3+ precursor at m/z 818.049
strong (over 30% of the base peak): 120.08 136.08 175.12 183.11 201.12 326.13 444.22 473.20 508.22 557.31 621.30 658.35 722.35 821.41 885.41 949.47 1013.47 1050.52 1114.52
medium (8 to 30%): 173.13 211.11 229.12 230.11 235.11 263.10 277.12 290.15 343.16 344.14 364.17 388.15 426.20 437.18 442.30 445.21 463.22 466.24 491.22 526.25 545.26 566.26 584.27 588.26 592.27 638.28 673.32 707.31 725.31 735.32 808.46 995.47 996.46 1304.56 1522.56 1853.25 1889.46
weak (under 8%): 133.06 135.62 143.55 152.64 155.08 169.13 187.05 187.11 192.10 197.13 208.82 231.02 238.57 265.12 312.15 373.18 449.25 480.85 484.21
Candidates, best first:
- EVDFFSIGTNDLTQYTLAM[+15.9949]DR [confident, 99%]
Monoisotopic mass: 2451.1264 Da
Share of listed intensity explained: 78%
Backbone bonds with an ion: 15 of 20
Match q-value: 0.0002
Neutral mass: 2451.125 Da
Residues the ladder does not order: E1-V2, I7-T9, N10-L12
Peak labels: y1 = 175.12, y2 = 290.15, y3 = 437.18, y4 = 508.22, y5 = 621.30, y6 = 722.35, y7 = 885.41, y8 = 1013.47, y9 = 1114.52, b2 = 229.12, b3 = 344.14, b4 = 491.22, b5 = 638.28, b6 = 725.31, b9 = 996.46, y3-CH4SO = 373.18, y4-CH4SO = 444.22, y5-CH4SO = 557.31, y6-CH4SO = 658.35, y7-CH4SO = 821.41, y8-CH4SO = 949.47, y9-CH4SO = 1050.52, b2-H2O = 211.11, b3-H2O = 326.13, b4-H2O = 473.20, b6-H2O = 707.31, a2 = 201.12, a4 = 463.22, internal TQ = 230.11, internal FS = 235.11, internal DF = 263.10, internal YT = 265.12, internal NDL = 343.16, internal GTND = 388.15, Imm-F = 120.08, Imm-Y = 136.08

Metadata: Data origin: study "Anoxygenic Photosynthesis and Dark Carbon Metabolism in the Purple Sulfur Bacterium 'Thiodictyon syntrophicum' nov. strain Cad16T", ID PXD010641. The sample derives from Candidatus Thiodictyon syntrophicum str. Cad16. Sample conditions: strain: Cad16T; genome: GCA_002813775.1; material: cells from in situ dialysis bag culture; medium: autotrophic Pfennig's medium II; setting: Lake Cadagno chemocline, in situ. Protein cleavage by trypsin. The measurements used Q Exactive as the mass spectrometer and HCD for fragmentation.